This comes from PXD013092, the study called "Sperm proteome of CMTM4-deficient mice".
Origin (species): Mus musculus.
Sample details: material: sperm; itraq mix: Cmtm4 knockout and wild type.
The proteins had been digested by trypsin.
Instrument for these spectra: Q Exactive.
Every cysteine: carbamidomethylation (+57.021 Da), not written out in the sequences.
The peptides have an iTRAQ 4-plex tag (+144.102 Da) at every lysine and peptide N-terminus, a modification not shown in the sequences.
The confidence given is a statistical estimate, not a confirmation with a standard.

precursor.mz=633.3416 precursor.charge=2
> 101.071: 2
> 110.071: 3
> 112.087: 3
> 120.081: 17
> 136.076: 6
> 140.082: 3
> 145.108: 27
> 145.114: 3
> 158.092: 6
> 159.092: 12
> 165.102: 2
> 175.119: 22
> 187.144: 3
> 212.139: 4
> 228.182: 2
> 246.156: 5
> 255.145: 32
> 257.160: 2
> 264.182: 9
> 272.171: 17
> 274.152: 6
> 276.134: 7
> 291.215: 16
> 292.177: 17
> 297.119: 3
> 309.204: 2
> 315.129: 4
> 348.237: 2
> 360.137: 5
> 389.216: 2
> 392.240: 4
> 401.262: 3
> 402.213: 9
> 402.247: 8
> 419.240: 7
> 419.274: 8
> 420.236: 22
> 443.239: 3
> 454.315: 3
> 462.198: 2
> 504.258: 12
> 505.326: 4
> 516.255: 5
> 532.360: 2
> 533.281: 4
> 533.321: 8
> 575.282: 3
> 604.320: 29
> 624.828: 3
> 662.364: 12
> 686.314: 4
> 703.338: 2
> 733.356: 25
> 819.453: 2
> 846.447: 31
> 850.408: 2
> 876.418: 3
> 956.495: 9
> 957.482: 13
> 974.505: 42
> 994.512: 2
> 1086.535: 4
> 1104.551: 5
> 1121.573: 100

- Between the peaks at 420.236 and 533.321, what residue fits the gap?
  It works out to 113.085, which fits leucine or isoleucine (L/I) (residue mass 113.084).

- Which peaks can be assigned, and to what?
  175.119 y(1)+
272.171 y(2)+
419.240 y(3)+
533.281 y(4)+
604.320 y(5)+
733.356 y(6)+
846.447 y(7)+
974.505 y(8)+
292.177 b(1)+
420.236 b(2)+
533.321 b(3)+
662.364 b(4)+
994.512 b(7)+
158.092 y(1)-NH3+
255.145 y(2)-NH3+
402.213 y(3)-NH3+
516.255 y(4)-NH3+
956.495 y(8)-H2O+
957.482 y(8)-NH3+
264.182 a(1)+
392.240 a(2)+
505.326 a(3)+
624.828 p-NH3++
297.119 internal EAN-H2O
315.129 internal EAN
462.198 internal EANF
101.071 imm. Q
112.087 imm. R-NH3
120.081 imm. F
145.108 cleaved tag

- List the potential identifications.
  FQIEANFPR [0.99]

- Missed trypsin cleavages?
  Zero.

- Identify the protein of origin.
  FAS-associated factor 2 (Faf2, Q3TDN2), residues 401 to 409.

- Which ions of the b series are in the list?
  b1, b2, b3, b4 and b7.